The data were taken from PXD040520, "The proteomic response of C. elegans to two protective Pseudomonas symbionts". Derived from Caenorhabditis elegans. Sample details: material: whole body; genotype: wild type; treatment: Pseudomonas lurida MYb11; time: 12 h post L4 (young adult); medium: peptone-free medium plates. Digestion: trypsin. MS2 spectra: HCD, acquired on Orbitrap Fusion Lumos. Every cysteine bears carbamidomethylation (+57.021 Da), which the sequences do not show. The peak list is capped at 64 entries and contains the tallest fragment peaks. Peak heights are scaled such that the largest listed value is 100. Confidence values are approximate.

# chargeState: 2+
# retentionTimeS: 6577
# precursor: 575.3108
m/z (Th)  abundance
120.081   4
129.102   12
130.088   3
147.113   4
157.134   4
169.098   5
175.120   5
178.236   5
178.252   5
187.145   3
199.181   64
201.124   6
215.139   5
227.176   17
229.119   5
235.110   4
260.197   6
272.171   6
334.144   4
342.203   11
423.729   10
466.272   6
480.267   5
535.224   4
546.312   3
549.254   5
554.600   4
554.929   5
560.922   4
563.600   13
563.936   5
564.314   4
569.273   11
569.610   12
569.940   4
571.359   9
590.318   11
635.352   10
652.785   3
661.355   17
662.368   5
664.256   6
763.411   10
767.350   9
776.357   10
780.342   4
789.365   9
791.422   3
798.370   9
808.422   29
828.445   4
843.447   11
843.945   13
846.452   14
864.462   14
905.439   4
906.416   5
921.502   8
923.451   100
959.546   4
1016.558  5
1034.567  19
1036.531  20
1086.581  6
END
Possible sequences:
* LLDFANSEIK	secure
Elemental formula: C52H84N12O17; Monoisotopic mass: 1148.6077 Da; Error: -0.6 ppm; Matched intensity: 49%; Bond coverage: 7 of 9
What each peak is: 120.081 -> F immonium, 129.102 -> y1-H2O, 130.088 -> y1-NH3, 147.113 -> y1, 199.181 -> a2, 201.124 -> int(LD-CO), 227.176 -> b2, 229.119 -> int(LD), 260.197 -> y2, 342.203 -> b3, 590.318 -> y5, 661.355 -> y6, 808.422 -> y7, 905.439 -> y8-H2O, 906.416 -> y8-NH3, 923.451 -> y8, 1036.531 -> y9